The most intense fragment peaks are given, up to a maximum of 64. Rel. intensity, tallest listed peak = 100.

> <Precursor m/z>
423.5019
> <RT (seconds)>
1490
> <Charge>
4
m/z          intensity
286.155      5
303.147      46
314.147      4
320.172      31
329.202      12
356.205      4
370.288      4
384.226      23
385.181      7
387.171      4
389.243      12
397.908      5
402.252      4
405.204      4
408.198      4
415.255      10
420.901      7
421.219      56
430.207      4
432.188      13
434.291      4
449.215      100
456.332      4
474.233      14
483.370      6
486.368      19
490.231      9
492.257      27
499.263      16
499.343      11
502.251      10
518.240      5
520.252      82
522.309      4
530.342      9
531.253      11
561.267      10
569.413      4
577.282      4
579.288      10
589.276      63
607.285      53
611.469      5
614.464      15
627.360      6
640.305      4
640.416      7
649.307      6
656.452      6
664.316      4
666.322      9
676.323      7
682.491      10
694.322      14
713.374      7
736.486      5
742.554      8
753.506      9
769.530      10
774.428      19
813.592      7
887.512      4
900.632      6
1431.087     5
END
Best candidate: YREASSPSAKKKLLL 99%
PTMs: none | Elemental formula: C76H131N21O22 | Calculated monoisotopic mass: 1689.9778 Da | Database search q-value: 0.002 | From protein: Collagen alpha-1 chain (Cadr_000001262, A0A5N4EI95) | Species: Camelus dromedarius | Observed mass: 1689.978 Da | Residues whose order the peaks leave open: Y1-R2, K12-L15
Peak assignments:
303.147 → b2-17
320.172 → b2
384.226 → int. PSAK
421.219 → a3
432.188 → b3-17
449.215 → b3
456.332 → int. AKKK
483.370 → int. KKLL
486.368 → y4
492.257 → a4
499.343 → y9^2
520.252 → b4
579.288 → a5
589.276 → b5-18
607.285 → b5
614.464 → y5
640.416 → int. PSAKKK
666.322 → a6
694.322 → b6
742.554 → y6
813.592 → y7
900.632 → y8

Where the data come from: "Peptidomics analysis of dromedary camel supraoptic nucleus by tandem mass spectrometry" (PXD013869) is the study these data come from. organism=Camelus dromedarius. Conditions of this sample: run type: fraction series; material: supraoptic nucleus; setting: winter; extract: aqueous 2,5-dihydroxybenzoic acid extract, C18 HPLC fraction. Digestion enzyme: none used. Acquired on impact HD.